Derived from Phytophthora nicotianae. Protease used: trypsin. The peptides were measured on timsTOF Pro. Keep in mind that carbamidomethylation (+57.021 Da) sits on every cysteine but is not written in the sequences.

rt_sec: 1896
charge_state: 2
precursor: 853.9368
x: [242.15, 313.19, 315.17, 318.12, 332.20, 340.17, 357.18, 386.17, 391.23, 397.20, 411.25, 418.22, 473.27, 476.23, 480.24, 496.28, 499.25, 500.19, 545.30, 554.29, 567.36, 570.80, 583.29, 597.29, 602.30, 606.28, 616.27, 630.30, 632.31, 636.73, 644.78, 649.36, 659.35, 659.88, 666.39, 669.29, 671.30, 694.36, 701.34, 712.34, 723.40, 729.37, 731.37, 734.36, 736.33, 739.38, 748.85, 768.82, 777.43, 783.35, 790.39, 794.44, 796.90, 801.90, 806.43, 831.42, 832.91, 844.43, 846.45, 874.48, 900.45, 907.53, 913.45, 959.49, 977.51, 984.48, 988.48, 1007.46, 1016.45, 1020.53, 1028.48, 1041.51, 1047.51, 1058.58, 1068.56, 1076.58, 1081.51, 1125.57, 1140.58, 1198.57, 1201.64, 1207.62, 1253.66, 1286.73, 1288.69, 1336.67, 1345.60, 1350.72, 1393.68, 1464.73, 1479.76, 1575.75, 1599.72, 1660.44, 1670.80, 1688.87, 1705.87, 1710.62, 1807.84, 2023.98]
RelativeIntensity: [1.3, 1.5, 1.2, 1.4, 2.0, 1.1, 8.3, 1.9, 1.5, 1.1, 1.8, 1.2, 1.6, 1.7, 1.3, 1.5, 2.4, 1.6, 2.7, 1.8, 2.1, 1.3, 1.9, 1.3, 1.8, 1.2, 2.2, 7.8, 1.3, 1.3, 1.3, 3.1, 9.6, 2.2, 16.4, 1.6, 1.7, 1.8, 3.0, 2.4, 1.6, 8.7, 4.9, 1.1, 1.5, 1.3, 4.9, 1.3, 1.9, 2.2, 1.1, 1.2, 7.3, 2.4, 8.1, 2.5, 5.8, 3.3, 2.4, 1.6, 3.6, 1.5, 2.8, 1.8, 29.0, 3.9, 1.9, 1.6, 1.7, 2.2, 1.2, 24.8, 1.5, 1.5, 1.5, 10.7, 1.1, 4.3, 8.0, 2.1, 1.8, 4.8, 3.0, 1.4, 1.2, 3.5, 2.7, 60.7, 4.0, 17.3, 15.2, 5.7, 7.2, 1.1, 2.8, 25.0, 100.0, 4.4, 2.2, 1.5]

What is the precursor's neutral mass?
The expression (m/z − 1.00728) × 2 evaluates to 1705.859 Da.

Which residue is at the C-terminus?
K, that is, lysine.

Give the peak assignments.
y12 = 1350.72; y9-CH4SO = 977.51; y9 = 1041.51; b6 = 666.39; y13 = 1479.76; y10-CH4SO = 1076.58; b3 = 357.18; y10 = 1140.58; y13-H2O²⁺ = 731.37; y8 = 984.48; b6-NH3 = 649.36; y11 = 1253.66; y7 = 913.45; y6-NH3 = 783.35; b8-NH3 = 777.43; b7 = 723.40; internal ALQ = 313.19; b9 = 907.53; internal GAL = 242.15; y10²⁺ = 570.80; b8 = 794.44; y3 = 397.20

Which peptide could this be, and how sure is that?
NIEPLVGALQQM(+15.99)YSK [90%]

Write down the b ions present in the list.
b3, b6, b7, b8 and b9.

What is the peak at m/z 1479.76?
Peak m/z 1479.76 -> y13: the last 13 residues (EPLVGALQQMYSK), charge 1+.

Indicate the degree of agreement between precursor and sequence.
The computed m/z is 853.9427; the error is therefore -6.9 ppm.